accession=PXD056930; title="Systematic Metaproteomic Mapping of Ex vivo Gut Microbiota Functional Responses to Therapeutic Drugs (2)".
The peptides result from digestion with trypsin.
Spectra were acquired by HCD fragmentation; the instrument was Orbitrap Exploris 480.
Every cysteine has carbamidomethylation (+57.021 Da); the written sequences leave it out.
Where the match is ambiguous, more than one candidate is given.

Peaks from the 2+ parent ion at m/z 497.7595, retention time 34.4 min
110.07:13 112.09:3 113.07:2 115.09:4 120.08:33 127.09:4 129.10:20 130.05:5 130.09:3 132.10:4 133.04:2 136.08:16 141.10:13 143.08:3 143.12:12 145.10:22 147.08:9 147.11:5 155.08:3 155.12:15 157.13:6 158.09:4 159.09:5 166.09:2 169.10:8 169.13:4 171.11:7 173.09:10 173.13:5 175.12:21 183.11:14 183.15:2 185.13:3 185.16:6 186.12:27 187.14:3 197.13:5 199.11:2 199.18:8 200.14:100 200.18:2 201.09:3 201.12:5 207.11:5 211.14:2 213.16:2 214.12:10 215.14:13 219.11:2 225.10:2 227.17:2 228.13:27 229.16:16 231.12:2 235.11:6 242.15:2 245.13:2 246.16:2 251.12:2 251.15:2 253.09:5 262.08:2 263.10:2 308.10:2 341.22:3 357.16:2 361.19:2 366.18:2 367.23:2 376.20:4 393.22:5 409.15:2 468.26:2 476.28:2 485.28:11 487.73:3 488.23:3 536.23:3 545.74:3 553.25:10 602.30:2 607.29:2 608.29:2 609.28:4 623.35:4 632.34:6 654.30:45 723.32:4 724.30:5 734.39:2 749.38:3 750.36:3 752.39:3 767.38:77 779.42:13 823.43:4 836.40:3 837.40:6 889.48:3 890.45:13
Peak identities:
imm(R-17): 112.09
imm(F): 120.08
imm(C(cam)): 133.04
y(1)-17: 158.09
y(1): 175.12
int. IT-28: 187.14
int. IT-18: 197.13
int. II-28: 199.18
a(2): 200.14
int. IT: 215.14
int. FA: 219.11
int. II: 227.17
b(2): 228.13
y(2): 246.16
int. TC: 262.08
int. CF: 308.10
b(3): 341.22
y(3)-17: 376.20
y(3): 393.22
int. TCF: 409.15
y(4)-17: 536.23
y(4): 553.25
b(5): 602.30
y(5): 654.30
y(6)-17: 750.36
y(6): 767.38
Top hit: NIITCFAR, 99%
PTMs: only the fixed ones
Formula: C43H71N13O12S
Monoisotopic mass: 993.5066 Da
Share of listed intensity explained: 47%
Measured neutral mass: 993.504 Da
Cleavage: one end was not made by the enzyme